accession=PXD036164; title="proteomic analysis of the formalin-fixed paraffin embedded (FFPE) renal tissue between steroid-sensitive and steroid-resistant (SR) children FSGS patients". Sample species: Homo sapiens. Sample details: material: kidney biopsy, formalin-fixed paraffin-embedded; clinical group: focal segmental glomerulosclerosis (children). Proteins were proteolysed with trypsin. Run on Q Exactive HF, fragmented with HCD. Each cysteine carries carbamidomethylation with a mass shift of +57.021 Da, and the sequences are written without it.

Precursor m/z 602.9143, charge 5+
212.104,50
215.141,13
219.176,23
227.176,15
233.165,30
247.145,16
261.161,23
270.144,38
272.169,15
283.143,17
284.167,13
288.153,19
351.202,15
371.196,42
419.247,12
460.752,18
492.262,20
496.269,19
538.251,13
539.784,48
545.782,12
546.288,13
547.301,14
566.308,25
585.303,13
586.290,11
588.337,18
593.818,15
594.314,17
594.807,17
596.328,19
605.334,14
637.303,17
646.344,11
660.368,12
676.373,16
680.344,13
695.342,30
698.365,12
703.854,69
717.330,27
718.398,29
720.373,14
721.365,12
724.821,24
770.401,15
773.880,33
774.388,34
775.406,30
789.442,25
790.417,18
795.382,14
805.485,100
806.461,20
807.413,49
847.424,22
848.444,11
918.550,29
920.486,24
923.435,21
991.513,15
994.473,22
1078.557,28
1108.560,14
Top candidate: no confident match
Observed mass: 3009.535 Da